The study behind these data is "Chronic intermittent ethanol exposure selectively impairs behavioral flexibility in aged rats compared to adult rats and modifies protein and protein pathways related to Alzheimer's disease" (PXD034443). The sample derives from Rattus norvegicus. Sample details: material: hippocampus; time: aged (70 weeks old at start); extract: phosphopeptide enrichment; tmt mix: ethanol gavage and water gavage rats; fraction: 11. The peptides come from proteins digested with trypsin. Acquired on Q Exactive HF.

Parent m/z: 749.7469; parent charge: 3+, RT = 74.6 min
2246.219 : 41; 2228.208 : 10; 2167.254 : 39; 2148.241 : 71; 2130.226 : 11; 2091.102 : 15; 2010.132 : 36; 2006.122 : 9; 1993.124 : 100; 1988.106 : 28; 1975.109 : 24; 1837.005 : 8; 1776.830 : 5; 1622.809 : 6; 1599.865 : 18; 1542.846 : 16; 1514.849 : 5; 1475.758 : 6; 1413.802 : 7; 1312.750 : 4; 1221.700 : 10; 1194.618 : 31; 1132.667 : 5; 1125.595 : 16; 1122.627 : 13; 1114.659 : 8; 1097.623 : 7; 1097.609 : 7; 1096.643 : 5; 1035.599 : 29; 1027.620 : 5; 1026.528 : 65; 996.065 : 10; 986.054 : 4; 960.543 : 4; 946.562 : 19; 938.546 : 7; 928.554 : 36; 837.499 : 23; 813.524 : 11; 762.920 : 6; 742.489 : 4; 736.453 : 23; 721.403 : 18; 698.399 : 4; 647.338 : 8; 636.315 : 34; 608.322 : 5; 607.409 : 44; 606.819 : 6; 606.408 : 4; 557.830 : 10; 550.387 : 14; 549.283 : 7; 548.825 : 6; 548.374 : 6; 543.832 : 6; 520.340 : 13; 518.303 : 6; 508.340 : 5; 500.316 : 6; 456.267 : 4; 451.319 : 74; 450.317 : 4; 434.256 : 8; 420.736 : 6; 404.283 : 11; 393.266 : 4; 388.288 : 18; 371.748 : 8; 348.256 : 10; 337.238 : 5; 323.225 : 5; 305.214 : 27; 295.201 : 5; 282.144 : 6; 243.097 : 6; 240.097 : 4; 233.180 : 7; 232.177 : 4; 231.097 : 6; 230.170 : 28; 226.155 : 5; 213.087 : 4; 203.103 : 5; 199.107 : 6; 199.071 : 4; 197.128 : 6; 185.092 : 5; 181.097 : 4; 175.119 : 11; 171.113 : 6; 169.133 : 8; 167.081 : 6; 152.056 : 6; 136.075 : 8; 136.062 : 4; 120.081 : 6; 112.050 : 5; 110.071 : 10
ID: [+304.2071]-VIRS[+79.9663]ADVSPTTEGVK[+304.2071]
Confidence in the match: secure, 99%
Calculated mass: 2246.2169 Da
Precursor error: +0.9 ppm
Intensity explained: 40%
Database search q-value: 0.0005
Source protein: Tripartite motif-containing protein 2 (Trim2, D3ZQG6)
Taxon: Rattus norvegicus
Observed mass: 2246.219 Da
Identified fragments:
451.319 y(1)
550.387 y(2)
607.409 y(3)
736.453 y(4)
837.499 y(5)
938.546 y(6)
1035.599 y(7)
518.303 y(7) 2+
1122.627 y(8)
1221.700 y(9)
404.283 b(1)
337.238 b(3) 2+
420.736 b(4) 2+
1026.528 b(6)
1125.595 b(7)
606.819 b(8) 2+
742.489 b(4)-H3PO4
371.748 b(4)-H3PO4 2+
813.524 b(5)-H3PO4
928.554 b(6)-H3PO4
1027.620 b(7)-H3PO4
1114.659 b(8)-H3PO4
1194.618 b(8)-H2O
557.830 b(8)-H3PO4 2+
1312.750 b(10)-H3PO4
1413.802 b(11)-H3PO4
1542.846 b(12)-H3PO4
1622.809 b(12)-H2O
1599.865 b(13)-H3PO4
1097.609 a(7)
305.214 tag ion